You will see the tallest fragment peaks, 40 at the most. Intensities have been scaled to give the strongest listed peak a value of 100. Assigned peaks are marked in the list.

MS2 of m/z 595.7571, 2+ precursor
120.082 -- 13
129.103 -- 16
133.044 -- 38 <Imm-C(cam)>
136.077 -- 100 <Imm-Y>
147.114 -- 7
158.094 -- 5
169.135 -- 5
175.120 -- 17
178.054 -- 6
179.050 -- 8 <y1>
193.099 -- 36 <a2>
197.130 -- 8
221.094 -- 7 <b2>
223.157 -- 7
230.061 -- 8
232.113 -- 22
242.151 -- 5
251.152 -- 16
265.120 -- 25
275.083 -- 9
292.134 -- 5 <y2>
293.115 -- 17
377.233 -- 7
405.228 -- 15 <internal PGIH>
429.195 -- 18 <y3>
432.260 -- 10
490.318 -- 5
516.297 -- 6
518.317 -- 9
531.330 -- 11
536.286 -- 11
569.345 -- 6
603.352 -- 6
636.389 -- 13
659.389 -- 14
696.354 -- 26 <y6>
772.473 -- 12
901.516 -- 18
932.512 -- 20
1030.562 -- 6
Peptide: GYC(cam)NPGIHLC(cam), probability 0.80

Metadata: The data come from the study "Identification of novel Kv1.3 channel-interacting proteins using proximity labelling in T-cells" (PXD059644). Material from Homo sapiens was analysed. Experimental condition: strain: Jurkat clone E6-1; material: cells; medium: RPMI-1640 with 10% FBS. Cleaved with trypsin. Mass spectrometer: Q Exactive. The peak lists were processed by MaxQuant, which moves fragments of known charge to their 1+ m/z.